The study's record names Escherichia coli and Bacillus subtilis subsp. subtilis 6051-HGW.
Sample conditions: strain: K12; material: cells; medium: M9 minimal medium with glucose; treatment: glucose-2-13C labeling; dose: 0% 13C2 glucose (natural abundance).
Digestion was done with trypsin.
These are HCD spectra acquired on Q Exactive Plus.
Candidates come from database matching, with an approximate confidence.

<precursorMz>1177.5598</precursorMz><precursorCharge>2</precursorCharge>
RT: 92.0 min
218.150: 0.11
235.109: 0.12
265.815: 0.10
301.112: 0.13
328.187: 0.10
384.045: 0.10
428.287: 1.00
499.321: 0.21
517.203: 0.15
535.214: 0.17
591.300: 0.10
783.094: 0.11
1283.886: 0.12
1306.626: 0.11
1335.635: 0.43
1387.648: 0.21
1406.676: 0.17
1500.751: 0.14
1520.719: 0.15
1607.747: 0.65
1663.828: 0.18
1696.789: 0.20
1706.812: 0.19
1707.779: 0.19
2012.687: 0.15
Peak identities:
218.150  y2
428.287  y4
499.321  y5
1335.635  y12
1406.676  y13
1520.719  y14
1607.747  y15
1706.812  y16
235.109  b2
535.214  b5
517.203  b5-H2O
301.112  GQD internal
328.187  DIV internal
Assignment: YAGQDIVSNASC(cam)TTNC(cam)LAPLAK [fairly confident]
Chemical formula: C98H160N28O35S2 | Theoretical neutral mass: 2353.1042 Da | Precursor mass error: +0.3 ppm | Explained intensity: 68% | Bond coverage: 10 of 21 | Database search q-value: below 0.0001 | Species: Escherichia coli